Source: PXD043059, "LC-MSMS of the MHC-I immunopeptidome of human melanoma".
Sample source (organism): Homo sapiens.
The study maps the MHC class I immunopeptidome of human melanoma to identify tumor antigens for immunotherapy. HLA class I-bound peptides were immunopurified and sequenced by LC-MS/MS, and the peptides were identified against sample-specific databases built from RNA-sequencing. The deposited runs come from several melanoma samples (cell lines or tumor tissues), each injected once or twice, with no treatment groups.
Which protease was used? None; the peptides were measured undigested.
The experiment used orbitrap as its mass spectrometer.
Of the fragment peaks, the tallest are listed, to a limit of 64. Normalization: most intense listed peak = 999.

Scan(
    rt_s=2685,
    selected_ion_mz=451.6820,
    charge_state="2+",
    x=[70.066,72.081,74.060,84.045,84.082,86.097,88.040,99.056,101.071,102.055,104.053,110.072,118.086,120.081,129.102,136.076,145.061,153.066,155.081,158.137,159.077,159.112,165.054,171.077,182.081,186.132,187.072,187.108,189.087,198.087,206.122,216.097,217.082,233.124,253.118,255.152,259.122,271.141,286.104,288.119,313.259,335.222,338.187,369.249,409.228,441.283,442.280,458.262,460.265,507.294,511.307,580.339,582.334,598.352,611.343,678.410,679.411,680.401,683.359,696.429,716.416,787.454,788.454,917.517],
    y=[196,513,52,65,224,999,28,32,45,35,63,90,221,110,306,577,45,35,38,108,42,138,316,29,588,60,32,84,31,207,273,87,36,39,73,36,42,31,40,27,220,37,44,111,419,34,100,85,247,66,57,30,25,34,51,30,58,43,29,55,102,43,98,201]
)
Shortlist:
  GSAMSTDAY [90%]
Error: +0.8 ppm; Matched intensity: 21%; Backbone bonds with an ion: 4 of 8; From protein: Synaptosomal-associated protein 29 (SNAP29, O95721); Residues: 181-189; Observed mass: 901.349 Da
Fragment assignments:
182.08 → y1
136.08 → immonium Y
198.09 → b3-H2O
216.10 → b3
253.12 → y2
104.05 → immonium M
74.06 → immonium T
145.06 → b2
88.04 → immonium D